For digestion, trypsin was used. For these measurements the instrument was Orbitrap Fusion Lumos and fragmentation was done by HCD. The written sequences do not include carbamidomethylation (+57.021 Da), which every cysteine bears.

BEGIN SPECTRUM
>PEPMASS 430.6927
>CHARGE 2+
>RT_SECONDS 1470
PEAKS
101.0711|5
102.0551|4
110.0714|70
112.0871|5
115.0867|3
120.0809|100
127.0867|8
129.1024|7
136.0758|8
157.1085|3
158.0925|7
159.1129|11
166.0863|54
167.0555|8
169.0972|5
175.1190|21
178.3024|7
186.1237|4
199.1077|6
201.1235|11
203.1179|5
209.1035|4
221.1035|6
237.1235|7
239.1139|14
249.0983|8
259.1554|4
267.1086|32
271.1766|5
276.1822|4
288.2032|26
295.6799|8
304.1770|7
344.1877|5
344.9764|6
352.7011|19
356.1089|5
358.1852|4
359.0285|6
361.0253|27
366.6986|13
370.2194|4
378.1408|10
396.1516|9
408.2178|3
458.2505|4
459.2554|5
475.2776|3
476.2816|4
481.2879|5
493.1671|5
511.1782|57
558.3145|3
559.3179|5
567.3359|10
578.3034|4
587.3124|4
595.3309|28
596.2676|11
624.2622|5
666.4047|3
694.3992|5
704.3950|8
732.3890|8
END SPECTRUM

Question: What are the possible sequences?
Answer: HEEDIAF
Conf.: 95%
Alternative assignments: none

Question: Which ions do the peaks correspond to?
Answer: 166.0863 y1 +F; 237.1235 y2 +A; 267.1086 b2 +HE; 396.1516 b3 +E; 511.1782 b4 +D; 624.2622 b5 +I; 249.0983 b2-18; 378.1408 b3-18; 493.1671 b4-18; 239.1139 a2; 596.2676 a5; 102.0551 imm. E; 110.0714 imm. H; 120.0809 imm. F

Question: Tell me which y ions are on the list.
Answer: y1 and y2.